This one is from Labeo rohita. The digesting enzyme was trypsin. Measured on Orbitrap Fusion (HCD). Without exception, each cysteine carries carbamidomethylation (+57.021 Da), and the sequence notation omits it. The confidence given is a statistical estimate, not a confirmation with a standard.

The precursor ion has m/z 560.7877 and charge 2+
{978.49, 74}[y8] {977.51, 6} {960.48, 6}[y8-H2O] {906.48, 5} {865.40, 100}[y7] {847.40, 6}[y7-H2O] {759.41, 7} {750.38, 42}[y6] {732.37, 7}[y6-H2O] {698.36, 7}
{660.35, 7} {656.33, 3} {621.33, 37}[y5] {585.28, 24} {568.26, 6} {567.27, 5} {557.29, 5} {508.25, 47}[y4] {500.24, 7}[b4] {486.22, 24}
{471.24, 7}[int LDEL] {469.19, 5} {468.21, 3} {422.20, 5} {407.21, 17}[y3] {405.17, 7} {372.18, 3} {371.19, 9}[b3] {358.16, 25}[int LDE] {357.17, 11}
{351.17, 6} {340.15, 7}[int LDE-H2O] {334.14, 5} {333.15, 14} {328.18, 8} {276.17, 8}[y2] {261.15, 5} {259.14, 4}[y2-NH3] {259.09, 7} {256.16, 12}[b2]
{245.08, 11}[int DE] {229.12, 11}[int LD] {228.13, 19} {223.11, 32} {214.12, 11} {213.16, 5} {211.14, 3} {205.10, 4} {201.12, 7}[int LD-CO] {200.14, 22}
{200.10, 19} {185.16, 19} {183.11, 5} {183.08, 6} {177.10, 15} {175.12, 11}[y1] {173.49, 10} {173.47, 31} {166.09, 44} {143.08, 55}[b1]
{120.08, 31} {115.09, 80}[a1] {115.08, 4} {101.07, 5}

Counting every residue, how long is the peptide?
The peptide has 9 residues.

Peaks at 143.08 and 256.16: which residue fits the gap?
The gap comes to 113.08. The residue that fits is leucine or isoleucine (L/I), residue mass 113.08.

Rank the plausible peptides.
(+43.01)-VLDELTMTR
Estimated confidence: very likely

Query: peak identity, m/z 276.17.
The ion y2 gives the peak at m/z 276.17; it corresponds to the last 2 residues (TR), charge 1+.

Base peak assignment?
The ion y7 accounts for m/z 865.40: the last 7 residues (DELTMTR), charge 1+.

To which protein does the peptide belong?
Type I cytoskeletal 13-like protein (ROHU_009621, A0A498LNF1), residues 193 to 201; it is shared, with other genes numbering 2.